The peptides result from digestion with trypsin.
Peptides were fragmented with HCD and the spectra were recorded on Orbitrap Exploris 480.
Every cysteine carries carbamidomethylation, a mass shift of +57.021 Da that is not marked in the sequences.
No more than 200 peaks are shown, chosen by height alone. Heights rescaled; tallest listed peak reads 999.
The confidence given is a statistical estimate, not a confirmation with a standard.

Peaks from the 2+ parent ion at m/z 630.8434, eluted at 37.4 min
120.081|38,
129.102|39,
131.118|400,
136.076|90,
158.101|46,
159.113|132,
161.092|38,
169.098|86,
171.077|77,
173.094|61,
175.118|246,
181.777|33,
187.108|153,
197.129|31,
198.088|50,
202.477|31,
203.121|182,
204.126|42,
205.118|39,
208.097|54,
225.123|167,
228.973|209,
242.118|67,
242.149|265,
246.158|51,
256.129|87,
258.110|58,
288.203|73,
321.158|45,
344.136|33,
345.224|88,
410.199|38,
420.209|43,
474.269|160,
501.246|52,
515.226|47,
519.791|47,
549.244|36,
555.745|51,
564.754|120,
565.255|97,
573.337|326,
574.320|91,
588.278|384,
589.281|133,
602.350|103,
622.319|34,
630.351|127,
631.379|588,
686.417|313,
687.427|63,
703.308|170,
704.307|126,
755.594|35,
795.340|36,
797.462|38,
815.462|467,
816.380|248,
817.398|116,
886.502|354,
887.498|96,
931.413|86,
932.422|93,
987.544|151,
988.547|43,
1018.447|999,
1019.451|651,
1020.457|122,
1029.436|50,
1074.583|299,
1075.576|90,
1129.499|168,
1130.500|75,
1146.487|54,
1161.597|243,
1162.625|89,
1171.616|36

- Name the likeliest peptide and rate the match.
  VSSTAEIVEVAR
Est. probability: 0.99

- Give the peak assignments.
  175.118 -> y1; 246.158 -> y2; 345.224 -> y3; 474.269 -> y4; 573.337 -> y5; 686.417 -> y6; 815.462 -> y7; 886.502 -> y8; 987.544 -> y9; 1074.583 -> y10; 1161.597 -> y11; 187.108 -> b2; 797.462 -> y7-H2O; 169.098 -> b2-H2O; 256.129 -> b3-H2O; 159.113 -> a2; 687.427 -> y6 iso1; 887.498 -> y8 iso1; 988.547 -> y9 iso1

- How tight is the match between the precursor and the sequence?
  The error is +0.1 ppm relative to the theoretical m/z of 630.8433.

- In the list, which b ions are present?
  b2.

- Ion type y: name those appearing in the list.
  y1, y2, y3, y4, y5, y6, y7, y8, y9, y10 and y11.